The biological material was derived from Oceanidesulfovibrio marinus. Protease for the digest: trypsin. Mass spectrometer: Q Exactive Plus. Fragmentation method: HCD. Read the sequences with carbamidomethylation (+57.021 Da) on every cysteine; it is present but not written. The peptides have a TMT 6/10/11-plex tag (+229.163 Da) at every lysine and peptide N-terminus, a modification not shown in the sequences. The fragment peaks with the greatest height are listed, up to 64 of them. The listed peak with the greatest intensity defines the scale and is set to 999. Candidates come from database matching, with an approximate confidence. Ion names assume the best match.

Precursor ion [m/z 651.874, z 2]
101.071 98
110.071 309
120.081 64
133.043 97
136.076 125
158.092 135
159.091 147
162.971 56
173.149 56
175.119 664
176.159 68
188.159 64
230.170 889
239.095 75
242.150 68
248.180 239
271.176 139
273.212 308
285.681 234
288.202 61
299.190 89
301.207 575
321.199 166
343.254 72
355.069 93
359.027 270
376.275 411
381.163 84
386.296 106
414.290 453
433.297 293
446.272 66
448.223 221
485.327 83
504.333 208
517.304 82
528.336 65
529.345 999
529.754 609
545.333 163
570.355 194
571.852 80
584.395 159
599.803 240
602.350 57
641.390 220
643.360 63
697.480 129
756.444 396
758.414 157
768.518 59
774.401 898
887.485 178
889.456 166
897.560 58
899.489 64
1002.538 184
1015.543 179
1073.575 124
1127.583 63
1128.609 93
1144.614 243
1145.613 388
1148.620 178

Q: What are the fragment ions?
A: y1 +R 175.12; y2 +I 288.20; y4 +IQ 529.35; y7 +GGD 758.41; y8 +M 889.46; y9 +L 1002.54; b1 +A 301.21; b2 +L 414.29; b3 +M 545.33; b4 +G 602.35; b6 +GD 774.40; b7 +I 887.49; b8 +Q 1015.54; y1-NH3 158.09; y2-NH3 271.18; a1 273.21; a2 386.30; p-NH3(2+) 643.36; IQ internal 242.15; imm(Q) 101.07; whole tag 230.17

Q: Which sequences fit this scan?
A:
1) ALMGGDIQIR (confidence 0.99)
Further peaks fit a co-eluting peptide: LAAVLAECEEHQK, charge 3, m/z 652.69; its peaks: y1 376.28; b3 485.33; y2 504.33; b4 584.40; y3 641.39; b5 697.48; b6 768.52; b7 897.56